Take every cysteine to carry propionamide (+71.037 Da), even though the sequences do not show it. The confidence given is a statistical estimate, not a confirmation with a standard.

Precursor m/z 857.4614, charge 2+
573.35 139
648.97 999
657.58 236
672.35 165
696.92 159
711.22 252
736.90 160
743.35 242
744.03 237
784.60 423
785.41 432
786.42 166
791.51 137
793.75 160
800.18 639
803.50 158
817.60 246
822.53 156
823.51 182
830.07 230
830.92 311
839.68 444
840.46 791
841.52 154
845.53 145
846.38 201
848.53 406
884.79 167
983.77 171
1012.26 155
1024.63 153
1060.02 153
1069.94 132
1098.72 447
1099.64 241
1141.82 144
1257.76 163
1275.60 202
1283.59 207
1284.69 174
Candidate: DIGDSKDVVIVAAHFK
Posterior probability: 99%
Mods: none; Molecular formula: C77H124N20O24; Monoisotopic mass: 1712.9097 Da; Explained intensity: 40%; Residues whose order the peaks leave open: G3-D4, S5-K6, H14-F15
Peak identities:
| m/z | ion |
|---|---|
| 573.35 | y5 |
| 657.58 | y12 2+ |
| 672.35 | y6 |
| 743.35 | y14 2+ |
| 784.60 | b15 2+ |
| 785.41 | y7 |
| 786.42 | y7 isotope |
| 800.18 | y15 2+ |
| 848.53 | parent-H2O 2+ |
| 983.77 | y9 |
| 1024.63 | b10-H2O |
| 1098.72 | y10 |
| 1099.64 | y10 isotope |
| 1283.59 | b13 |
| 1284.69 | b13 isotope |

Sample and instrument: Conditions of this sample: run type: fraction series; organism: Methanosaeta and Candidatus Velamenicoccus archaeovorus (enrichment culture); material: cells; medium: methanogenic medium with limonene as carbon source; fraction: gel slice 02. The peptides result from digestion with trypsin. The fragmentation method was CID, and the measurements were made on LTQ Orbitrap Velos. Fragment masses are of low resolution, good to about 0.5 m/z.